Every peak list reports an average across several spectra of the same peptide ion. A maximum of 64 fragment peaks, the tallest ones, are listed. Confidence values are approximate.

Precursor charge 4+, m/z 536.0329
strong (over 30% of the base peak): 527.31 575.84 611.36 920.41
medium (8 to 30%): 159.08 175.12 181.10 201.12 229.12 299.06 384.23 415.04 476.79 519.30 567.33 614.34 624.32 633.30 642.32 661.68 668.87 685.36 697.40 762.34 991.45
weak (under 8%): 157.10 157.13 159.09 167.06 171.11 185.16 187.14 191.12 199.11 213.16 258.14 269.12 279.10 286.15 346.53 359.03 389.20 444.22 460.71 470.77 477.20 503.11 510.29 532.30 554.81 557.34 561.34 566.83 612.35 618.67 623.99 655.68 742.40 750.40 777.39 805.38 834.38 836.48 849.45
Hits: {"SAERPTYDAPTVRPGSPARL": "99%"}
Cleavages seen: 11 of 19; Residues whose order the peaks leave open: P5-T6, V12-R13, P14-L20
Assignments: y7 at 697.40; y9(2+) at 476.79; y10(2+) at 527.31; y11(2+) at 575.84; y11(3+) at 384.23; y12(2+) at 611.36; y13(2+) at 668.87; y14(2+) at 750.40; y16(2+) at 849.45; y17(3+) at 618.67; y18(3+) at 661.68; y19(3+) at 685.36; b2 at 159.08; b4 at 444.22; b6 at 642.32; b7 at 805.38; b8 at 920.41; b8(2+) at 460.71; b9 at 991.45; y8-NH3 at 836.48; y11-H2O(2+) at 566.83; y11-NH3(2+) at 567.33; b6-H2O at 624.32; a7 at 777.39; int. PT-CO at 171.11; int. PT-H2O at 181.10; int. PT at 199.11; int. TV at 201.12; int. YD at 279.10; int. ER at 286.15; int. PTYD at 477.20

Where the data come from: Organism of origin: Escherichia coli. Peptide fragmentation: HCD.